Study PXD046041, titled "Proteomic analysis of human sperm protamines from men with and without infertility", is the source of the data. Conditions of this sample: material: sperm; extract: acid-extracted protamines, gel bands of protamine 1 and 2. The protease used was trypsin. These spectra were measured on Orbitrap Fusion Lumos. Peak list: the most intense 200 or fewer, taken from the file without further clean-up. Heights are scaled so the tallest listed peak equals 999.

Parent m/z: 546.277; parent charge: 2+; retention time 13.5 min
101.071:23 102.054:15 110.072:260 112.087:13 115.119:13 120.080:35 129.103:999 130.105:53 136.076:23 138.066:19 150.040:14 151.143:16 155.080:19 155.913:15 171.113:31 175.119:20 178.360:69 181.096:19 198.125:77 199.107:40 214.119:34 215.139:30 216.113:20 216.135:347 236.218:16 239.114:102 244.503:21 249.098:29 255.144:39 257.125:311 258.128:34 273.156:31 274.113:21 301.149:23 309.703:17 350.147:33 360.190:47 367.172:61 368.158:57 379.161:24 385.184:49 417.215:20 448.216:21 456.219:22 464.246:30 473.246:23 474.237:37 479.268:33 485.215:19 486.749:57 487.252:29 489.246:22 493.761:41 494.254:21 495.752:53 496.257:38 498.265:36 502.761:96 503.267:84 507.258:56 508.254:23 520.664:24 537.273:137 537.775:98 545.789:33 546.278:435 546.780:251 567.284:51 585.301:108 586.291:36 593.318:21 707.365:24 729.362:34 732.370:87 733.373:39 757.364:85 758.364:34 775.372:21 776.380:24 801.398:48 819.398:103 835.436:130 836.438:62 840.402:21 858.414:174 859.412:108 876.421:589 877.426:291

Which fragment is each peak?
101.071 [imm. Q]; 102.054 [y1-H2O+]; 110.072 [imm. H]; 120.080 [imm. F]; 198.125 [b2-H2O+]; 199.107 [b2-NH3+]; 216.135 [b2+]; 239.114 [y2-H2O+]; 255.144 [b3-H2O+]; 257.125 [y2+]; 258.128 [y2+ iso1]; 273.156 [b3+]; 360.190 [b4+]; 367.172 [y3-H2O+]; 368.158 [y3-NH3+]; 379.161 [GSFS internal]; 385.184 [y3+]; 486.749 [b9++]; 487.252 [b9++ iso1]; 489.246 [b5-H2O+]; 493.761 [y9-H2O++]; 494.254 [y9-NH3++]; 498.265 [y4+]; 502.761 [y9++]; 503.267 [y9++ iso1]; 507.258 [b5+]; 537.273 [parent-H2O++]; 537.775 [parent-H2O++ iso1]; 546.278 [parent++]; 546.780 [parent++ iso1]; 567.284 [y5-H2O+]; 585.301 [y5+]; 707.365 [b7+]; 732.370 [y6+]; 733.373 [y6+ iso1]; 801.398 [y7-H2O+]; 819.398 [y7+]; 835.436 [b8+]; 836.438 [b8+ iso1]; 858.414 [y8-H2O+]; 859.412 [y8-H2O+ iso1]; 876.421 [y8+]; 877.426 [y8+ iso1]

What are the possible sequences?
SKGSFSIQHT
Estimated confidence: 99%
Runners-up: none close